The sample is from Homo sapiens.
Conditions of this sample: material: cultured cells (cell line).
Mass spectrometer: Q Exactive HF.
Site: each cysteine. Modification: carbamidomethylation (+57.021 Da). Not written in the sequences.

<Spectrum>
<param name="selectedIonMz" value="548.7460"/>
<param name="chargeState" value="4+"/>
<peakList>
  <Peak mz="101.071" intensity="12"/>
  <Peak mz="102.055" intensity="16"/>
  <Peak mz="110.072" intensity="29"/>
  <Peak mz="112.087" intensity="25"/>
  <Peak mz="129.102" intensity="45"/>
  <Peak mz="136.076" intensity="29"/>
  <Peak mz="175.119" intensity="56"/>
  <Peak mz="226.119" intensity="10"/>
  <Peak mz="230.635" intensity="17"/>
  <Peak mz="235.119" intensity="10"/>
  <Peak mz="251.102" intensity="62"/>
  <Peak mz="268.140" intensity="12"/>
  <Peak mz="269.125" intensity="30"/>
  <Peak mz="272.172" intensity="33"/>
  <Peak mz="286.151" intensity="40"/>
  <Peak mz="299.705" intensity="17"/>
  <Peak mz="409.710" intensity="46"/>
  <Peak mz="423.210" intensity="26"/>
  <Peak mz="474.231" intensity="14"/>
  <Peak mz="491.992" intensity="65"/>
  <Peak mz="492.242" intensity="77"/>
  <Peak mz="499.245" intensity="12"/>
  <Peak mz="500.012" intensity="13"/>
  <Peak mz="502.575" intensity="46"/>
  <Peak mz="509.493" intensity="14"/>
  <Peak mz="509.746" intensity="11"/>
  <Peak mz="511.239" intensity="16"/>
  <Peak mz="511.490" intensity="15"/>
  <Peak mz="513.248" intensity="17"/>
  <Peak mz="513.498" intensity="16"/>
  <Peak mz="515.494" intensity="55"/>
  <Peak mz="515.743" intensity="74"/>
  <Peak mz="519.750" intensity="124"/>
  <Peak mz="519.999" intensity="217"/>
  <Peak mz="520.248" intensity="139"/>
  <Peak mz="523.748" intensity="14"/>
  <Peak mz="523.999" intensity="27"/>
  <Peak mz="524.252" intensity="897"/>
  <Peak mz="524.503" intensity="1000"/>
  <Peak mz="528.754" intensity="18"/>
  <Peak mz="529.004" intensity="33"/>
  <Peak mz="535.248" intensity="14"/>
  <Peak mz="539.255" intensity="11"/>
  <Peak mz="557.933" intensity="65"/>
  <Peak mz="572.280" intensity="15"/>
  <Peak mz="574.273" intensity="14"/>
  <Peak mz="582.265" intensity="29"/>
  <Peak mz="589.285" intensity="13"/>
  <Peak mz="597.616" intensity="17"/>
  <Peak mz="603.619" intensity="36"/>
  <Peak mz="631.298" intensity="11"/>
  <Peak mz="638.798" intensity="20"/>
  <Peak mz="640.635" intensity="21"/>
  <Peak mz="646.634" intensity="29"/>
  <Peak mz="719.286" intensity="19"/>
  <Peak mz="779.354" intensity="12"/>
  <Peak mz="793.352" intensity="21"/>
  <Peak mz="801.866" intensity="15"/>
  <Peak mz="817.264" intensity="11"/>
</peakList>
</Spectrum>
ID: ERHPS(+79.97)WRSEETQERER (0.80); alternatively ERHPSWRS(+79.97)EETQERER (0.15)
Same sequence; the site is what is uncertain.
From protein: Eukaryotic translation initiation factor 4B (EIF4B, P23588)
Precursor neutral mass: 2190.955 Da
Peak annotations, assuming the first: 175.119 y1+; 230.635 y3++; 409.710 y6++; 474.231 y7++; 582.265 y9++; 502.575 y11+++; 286.151 b2+; 423.210 b3+; 572.280 y4-NH3+; 268.140 b2-H2O+; 269.125 b2-NH3+; 574.273 b9-H3PO4++; 638.798 b10-H3PO4++; 102.055 a1+; 524.252 p-H3PO4++++; 101.071 imm Q; 110.072 imm H; 112.087 imm R-NH3; 524.503 p-H3PO4++++ M+1